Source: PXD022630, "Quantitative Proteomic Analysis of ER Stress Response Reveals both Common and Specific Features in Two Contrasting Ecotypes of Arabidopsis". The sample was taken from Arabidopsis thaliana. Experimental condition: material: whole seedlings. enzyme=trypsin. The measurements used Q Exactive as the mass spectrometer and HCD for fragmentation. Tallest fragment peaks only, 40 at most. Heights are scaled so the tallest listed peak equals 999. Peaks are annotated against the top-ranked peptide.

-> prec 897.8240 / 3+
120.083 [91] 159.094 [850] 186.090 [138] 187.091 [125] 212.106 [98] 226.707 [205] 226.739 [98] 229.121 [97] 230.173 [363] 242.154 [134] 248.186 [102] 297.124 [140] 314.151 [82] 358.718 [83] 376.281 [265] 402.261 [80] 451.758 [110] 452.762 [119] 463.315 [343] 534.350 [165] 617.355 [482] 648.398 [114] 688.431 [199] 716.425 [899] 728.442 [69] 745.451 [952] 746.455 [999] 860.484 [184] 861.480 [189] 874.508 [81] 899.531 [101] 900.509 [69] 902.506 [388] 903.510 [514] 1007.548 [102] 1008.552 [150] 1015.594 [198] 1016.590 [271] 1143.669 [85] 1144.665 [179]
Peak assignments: {"376.281": "y1", "463.315": "y2", "534.350": "y3", "648.398": "y4", "745.451": "y5", "860.484": "y6", "1007.548": "y7", "402.261": "b2", "617.355": "b4", "716.425": "b5", "902.506": "b6", "1015.594": "b7", "688.431": "a5", "874.508": "a6", "186.090": "int(GQ)", "212.106": "int(PN)", "229.121": "int(VE)", "242.154": "int(LQ)", "314.151": "int(GQQ)", "120.083": "imm(F)", "159.094": "imm(W)", "230.173": "intact tag", "861.480": "y6 isotope"}
Peptide matches:
#1 (+229.16)-ATTNVWLQVEGQQFDPNASK(+229.16) 99%
Calculated monoisotopic mass: 2690.4070 Da
Matched intensity: 65%
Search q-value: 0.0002
Order not fixed by the main ion series: A1-T2, T3-N4, Q8-Q13